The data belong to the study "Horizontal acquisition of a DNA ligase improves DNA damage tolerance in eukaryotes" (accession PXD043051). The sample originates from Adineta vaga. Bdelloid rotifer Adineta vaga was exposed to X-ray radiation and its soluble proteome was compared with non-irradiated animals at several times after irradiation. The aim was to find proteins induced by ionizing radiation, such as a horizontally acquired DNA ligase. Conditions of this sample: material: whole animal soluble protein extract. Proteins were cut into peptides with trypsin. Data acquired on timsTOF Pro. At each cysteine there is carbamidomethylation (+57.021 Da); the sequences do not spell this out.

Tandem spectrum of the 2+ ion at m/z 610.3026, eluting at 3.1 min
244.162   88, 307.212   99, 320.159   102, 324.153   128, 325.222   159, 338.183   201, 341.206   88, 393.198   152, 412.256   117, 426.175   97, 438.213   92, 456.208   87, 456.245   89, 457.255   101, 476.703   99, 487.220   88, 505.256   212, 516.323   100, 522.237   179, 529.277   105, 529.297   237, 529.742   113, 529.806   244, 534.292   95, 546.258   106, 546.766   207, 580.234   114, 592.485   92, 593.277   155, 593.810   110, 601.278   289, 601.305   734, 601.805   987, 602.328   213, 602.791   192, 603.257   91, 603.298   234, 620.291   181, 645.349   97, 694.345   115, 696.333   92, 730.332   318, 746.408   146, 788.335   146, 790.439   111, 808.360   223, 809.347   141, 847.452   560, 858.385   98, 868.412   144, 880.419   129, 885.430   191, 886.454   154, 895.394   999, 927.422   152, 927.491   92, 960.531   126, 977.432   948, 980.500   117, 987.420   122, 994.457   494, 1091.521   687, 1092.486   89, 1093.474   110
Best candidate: KPVSSTDAMQR
Conf.: 0.90
Theoretical neutral mass: 1218.6027 Da; Mass error: -9.9 ppm; Matched intensity: 45%; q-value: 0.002
Interpreted peaks:
- b3-H2O, 307.212
- b3, 325.222
- b4, 412.256
- y4, 505.256
- y10++, 546.258
- precursor-H2O++, 601.305
- precursor-NH3++, 601.805
- y5-NH3, 603.257
- y5, 620.291
- y7, 808.360
- y8, 895.394
- y9-NH3, 977.432
- y9, 994.457
- y10, 1091.521